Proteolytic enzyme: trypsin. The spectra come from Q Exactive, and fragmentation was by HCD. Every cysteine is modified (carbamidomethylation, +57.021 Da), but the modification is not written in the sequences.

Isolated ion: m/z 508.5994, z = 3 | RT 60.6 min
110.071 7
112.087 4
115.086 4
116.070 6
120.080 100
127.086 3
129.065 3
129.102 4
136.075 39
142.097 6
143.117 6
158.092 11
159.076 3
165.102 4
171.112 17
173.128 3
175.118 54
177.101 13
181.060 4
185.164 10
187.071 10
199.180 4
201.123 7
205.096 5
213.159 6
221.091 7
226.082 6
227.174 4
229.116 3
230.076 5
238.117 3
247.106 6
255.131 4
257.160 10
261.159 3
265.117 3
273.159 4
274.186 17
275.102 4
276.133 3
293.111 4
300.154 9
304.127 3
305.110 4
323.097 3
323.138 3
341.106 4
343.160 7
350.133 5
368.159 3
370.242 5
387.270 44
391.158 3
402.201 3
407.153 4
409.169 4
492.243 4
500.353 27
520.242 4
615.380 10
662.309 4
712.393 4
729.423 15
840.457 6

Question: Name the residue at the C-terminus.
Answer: It is arginine (R).

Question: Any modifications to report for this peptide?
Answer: No.

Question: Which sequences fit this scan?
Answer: LGEYGFQNDILVR, probability 0.99

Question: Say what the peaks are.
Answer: 112.087: immonium R-NH3; 120.080: immonium F; 136.075: immonium Y; 143.117: a2; 158.092: y1-NH3; 159.076: int(GE-CO); 171.112: b2; 175.118: y1; 177.101: int(GF-CO); 185.164: int(LV-CO); 187.071: int(GE); 199.180: int(IL-CO); 201.123: int(DI-CO); 205.096: int(GF); 213.159: int(LV); 221.091: int(YG); 227.174: int(IL); 229.116: int(DI); 230.076: int(ND); 257.160: y2-NH3; 265.117: int(EY-CO); 274.186: y2; 275.102: int(EY-H2O); 276.133: int(FQ); 293.111: int(EY); 300.154: b3; 343.160: int(NDI); 350.133: int(GEY); 368.159: int(YGF); 370.242: y3-NH3; 387.270: y3; 407.153: int(GEYG); 492.243: a5; 500.353: y4; 520.242: b5; 615.380: y5; 712.393: y6-NH3; 729.423: y6; 840.457: y7-NH3